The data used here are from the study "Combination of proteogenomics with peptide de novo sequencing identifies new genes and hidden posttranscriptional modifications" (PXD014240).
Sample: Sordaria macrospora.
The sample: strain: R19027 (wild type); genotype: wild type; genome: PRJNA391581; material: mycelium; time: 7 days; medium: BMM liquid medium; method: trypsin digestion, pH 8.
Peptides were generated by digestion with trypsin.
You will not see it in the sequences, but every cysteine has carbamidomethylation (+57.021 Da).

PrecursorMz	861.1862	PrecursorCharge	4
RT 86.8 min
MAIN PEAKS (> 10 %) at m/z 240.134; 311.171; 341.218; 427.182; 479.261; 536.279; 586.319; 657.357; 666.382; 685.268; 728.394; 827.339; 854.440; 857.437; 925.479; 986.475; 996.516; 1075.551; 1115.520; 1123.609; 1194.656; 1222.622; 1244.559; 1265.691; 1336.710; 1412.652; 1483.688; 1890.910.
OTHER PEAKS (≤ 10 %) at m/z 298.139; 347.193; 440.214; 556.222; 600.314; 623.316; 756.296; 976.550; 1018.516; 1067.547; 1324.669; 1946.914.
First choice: LNIPDLPVGGFAAAASGPAPAAAPAEEEEAAPAAAEK
Confidence in the match: 99%
Alternative assignments: -
Modifications: none
Chemical formula: C152H237N39O52
Calculated mass: 3440.7100 Da
Mass error: +1.7 ppm
Bonds covered: 17 of 36
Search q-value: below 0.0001
From protein: Uncharacterized protein (SMACR_08889, A0A8S9A0H7)
Taxon: Sordaria macrospora
Neutral mass: 3440.716 Da
Stretches of unproven order: L1-I3, P4-L6, P7-G10, A14-G17, P18-A22, P24-A25, P32-A34, A35-K37
Assignments: y3 +AEK (347.193), y6 +PAA (586.319), y7 +A (657.357), y8 +A (728.394), y9 +E (857.437), y10 +E (986.475), y11 +E (1115.520), y12 +E (1244.559), y14 +PA (1412.652), y15 +A (1483.688), y20 (1890.910), b3 +LNI (341.218), b6 +PDL (666.382), b10 (976.550), b11 +F (1123.609), b12 +A (1194.656), b13 +A (1265.691), internal-APA (240.134), internal-PAE (298.139), internal-PVGG (311.171), internal-PAEE (427.182), internal-NIPD (440.214), internal-PAPAAA (479.261), internal-PAEEE (556.222), internal-PAEEEE (685.268)